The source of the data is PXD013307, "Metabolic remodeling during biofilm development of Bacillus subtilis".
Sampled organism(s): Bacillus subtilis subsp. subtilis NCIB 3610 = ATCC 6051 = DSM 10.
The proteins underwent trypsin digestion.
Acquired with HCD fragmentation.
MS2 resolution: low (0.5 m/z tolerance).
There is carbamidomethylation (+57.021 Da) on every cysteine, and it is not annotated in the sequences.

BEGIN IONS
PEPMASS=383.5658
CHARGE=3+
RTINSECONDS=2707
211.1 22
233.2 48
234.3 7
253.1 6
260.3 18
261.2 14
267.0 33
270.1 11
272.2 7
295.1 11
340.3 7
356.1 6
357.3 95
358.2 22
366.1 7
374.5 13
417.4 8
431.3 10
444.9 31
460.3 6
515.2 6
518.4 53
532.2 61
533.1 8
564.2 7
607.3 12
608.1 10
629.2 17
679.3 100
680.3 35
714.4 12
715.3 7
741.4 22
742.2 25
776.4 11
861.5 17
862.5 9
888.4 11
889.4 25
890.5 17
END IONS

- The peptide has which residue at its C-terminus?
  Lysine [K].

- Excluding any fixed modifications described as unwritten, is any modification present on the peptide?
  None.

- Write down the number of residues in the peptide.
  It contains 9 residues.

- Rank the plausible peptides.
  IFFIRDPLK
Confidence: firm

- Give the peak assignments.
  260.3 [y_2], 357.3 [y_3], 741.4 [y_6], 888.4 [y_7], 444.9 [y_7^2+], 518.4 [y_8^2+], 889.4 [b_7], 233.2 [a_2], 358.2 [y_3 M+1], 890.5 [b_7 M+1]

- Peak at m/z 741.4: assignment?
  The identity of the m/z 741.4 peak is y_6: the last 6 residues (IRDPLK), charge 1+.

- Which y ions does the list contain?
  y2, y3, y6, y7 and y8.

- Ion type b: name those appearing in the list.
  b7.

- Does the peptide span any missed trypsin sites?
  n = 1; after R5.